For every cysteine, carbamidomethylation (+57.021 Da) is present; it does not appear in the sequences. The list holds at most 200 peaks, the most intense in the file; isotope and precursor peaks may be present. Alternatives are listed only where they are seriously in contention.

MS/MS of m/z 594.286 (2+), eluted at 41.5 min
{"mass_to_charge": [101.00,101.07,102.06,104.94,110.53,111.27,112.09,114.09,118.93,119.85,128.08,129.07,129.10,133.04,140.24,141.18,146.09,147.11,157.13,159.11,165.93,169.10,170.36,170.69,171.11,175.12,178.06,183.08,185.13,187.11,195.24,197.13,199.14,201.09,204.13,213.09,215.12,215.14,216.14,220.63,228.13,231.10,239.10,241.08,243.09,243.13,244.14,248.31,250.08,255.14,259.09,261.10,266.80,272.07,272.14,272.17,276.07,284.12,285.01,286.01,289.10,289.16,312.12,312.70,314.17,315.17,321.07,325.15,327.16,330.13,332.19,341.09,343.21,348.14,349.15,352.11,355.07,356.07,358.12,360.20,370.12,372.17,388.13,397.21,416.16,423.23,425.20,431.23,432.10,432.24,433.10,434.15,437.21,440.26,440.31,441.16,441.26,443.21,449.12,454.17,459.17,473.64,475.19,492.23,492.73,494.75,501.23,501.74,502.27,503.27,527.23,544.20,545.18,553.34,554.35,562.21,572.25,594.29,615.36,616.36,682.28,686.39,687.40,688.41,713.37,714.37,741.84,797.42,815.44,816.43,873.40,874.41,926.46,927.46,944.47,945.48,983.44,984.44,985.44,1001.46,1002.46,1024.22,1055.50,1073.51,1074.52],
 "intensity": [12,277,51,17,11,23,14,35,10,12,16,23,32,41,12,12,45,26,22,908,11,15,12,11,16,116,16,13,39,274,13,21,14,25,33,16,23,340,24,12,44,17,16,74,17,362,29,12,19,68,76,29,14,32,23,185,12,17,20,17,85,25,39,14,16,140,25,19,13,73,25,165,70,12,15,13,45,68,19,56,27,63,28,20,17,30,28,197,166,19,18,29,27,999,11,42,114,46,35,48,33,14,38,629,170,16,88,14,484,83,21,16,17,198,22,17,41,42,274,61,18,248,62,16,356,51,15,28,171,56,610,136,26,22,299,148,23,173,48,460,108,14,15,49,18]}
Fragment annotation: [(101.07, "imm(Q)"), (112.09, "imm(R-NH3)"), (133.04, "imm(C(cam))"), (159.11, "a2"), (169.10, "b2-H2O"), (175.12, "y1"), (187.11, "b2"), (228.13, "int(VQ)"), (255.14, "y2-NH3"), (261.10, "int(QC-CO)"), (272.17, "y2"), (289.10, "int(QC)"), (315.17, "b3"), (321.07, "int(CC)"), (343.21, "y3"), (423.23, "y4-NH3"), (434.15, "int(CCL)"), (437.21, "y7++"), (440.26, "y4"), (441.26, "y4 isotope"), (449.12, "int(QCC)"), (475.19, "b4"), (501.23, "y8++"), (553.34, "y5"), (554.35, "y5 isotope"), (562.21, "int(QCCL)"), (594.29, "parent++"), (713.37, "y6"), (714.37, "y6 isotope"), (873.40, "y7"), (874.41, "y7 isotope"), (984.44, "y8-NH3"), (985.44, "y8-NH3 isotope"), (1001.46, "y8"), (1002.46, "y8 isotope")]
Best hit: SVQCCLPAPR 99%
Calculated mass: 1186.5587 Da | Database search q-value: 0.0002 | Measured neutral mass: 1186.557 Da
Probably mixed in: LEEEAIAAANR [z=2] - b2 243.13, y2 289.16, y3 360.20, b3 372.17, y4 431.23, y5 502.27, b5 572.25, y6 615.36, y7 686.39, y8 815.44, y9 944.47

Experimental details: Taxonomy: Marchantia polymorpha. Proteolysis: trypsin. Acquisition: HCD on Q Exactive Plus.